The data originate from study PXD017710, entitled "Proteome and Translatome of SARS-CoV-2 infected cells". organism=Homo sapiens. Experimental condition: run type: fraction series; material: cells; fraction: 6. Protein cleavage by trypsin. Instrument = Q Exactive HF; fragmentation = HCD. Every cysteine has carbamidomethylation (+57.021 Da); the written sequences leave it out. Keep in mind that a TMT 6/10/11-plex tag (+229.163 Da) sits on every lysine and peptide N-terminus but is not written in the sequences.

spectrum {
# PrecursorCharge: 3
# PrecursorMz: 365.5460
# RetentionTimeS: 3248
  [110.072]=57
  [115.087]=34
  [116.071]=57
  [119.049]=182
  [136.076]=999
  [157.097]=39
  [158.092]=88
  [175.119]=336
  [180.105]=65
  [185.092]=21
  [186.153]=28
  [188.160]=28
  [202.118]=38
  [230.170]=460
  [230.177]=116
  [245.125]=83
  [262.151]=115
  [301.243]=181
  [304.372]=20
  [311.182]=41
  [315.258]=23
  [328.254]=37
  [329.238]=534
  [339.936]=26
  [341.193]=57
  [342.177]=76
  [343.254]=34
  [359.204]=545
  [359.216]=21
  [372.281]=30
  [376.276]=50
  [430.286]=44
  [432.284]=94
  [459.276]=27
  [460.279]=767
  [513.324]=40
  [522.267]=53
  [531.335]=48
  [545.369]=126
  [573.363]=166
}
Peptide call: VMLYPSR (0.99)
Calculated monoisotopic mass: 1093.6157 Da
Intensity explained: 83%
Cleavages seen: 6 of 6
Protein: Large ribosomal subunit protein eL33 (RPL35A, P18077)
Taxon: Homo sapiens
Residues whose order the peaks leave open: none
Interpreted peaks: 175.119: y1, 262.151: y2, 359.204: y3, 180.105: y3 2+, 522.267: y4, 329.238: b1, 460.279: b2, 573.363: b3, 158.092: y1-NH3, 245.125: y2-NH3, 341.193: y3-H2O, 342.177: y3-NH3, 301.243: a1, 432.284: a2, 545.369: a3, 157.097: int. PS-CO, 185.092: int. PS, 136.076: immonium Y, 230.170: intact tag